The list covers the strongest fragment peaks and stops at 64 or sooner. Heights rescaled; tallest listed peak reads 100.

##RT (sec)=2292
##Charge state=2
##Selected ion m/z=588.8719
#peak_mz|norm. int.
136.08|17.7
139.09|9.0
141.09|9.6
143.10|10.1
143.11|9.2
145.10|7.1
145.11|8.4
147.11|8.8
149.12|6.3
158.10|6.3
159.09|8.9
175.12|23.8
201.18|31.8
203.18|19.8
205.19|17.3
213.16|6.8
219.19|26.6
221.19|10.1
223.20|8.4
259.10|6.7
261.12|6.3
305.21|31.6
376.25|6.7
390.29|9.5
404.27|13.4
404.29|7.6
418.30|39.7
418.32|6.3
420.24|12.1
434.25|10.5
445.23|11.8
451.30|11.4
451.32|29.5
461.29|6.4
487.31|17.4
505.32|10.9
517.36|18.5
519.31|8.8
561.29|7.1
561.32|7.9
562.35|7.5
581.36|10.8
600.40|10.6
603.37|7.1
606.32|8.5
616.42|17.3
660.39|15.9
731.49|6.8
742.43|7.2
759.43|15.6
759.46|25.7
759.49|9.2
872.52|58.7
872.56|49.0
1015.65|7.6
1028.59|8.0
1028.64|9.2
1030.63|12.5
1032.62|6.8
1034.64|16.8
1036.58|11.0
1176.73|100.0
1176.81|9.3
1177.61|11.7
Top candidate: [iTRAQ8plex]-LVVVWTR
Conf.: highly likely
Explained intensity: 18%
Assigned peaks:
175.12: y1
561.32: y4
660.39: y5
759.46: y6
418.30: b1
517.36: b2
616.42: b3
742.43: y6-NH3
390.29: a1
159.09: W immonium

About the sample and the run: The sample analysed here came from Felis catus. Sample conditions: time: 7 days post-infection. Digestion enzyme: trypsin. Instrument: TripleTOF 5600.